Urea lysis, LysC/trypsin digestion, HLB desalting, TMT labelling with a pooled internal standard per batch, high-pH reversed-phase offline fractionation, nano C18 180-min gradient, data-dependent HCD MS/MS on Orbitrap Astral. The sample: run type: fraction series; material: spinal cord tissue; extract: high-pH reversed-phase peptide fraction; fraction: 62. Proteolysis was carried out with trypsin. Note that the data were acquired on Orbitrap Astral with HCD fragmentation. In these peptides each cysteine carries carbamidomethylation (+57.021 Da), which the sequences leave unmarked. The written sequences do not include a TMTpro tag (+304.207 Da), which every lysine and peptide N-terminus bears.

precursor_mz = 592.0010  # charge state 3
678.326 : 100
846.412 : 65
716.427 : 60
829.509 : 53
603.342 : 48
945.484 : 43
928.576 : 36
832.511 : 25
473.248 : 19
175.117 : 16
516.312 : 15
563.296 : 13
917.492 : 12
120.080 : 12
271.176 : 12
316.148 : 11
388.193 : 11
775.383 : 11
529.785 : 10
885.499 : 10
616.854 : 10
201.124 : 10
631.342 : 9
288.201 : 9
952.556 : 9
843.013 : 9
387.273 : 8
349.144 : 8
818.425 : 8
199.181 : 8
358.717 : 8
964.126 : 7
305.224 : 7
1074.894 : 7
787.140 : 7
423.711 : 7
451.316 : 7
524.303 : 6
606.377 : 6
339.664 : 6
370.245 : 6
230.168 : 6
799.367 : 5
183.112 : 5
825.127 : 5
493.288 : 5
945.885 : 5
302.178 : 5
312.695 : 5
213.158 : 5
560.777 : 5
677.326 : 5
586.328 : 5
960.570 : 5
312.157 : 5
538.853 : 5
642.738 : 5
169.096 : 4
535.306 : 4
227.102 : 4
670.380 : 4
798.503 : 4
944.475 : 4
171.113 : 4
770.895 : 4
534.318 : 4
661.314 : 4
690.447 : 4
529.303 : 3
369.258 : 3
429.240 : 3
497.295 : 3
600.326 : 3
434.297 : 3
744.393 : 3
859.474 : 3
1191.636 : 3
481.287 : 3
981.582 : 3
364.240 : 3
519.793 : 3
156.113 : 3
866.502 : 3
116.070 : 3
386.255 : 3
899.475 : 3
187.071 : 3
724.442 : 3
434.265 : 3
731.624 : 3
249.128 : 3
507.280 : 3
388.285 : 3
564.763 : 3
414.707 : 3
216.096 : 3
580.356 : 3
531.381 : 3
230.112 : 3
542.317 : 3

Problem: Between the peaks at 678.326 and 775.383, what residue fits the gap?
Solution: Peak-to-peak difference 97.057; matches proline (P), residue mass 97.053.

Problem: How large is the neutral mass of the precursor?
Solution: 1772.981 Da; that is (m/z − 1.00728) times 3.

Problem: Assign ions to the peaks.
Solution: 175.117 (y1), 288.201 (y2), 387.273 (y3), 516.312 (y4), 603.342 (y5), 302.178 (y5^2), 716.427 (y6), 358.717 (y6^2), 829.509 (y7), 928.576 (y8), 563.296 (b2), 678.326 (b3), 775.383 (b4), 846.412 (b5), 945.484 (b6), 271.176 (y2-NH3), 369.258 (y3-H2O), 370.245 (y3-NH3), 535.306 (a2), 917.492 (a6), 586.328 (p-NH3^3), 169.096 (int. PA), 171.113 (int. AV), 183.112 (int. IS-H2O), 201.124 (int. IS), 213.158 (int. VL), 316.148 (int. SEV)

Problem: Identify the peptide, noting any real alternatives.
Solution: EEDPAVLISEVLR, 0.99

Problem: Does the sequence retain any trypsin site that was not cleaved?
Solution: Zero.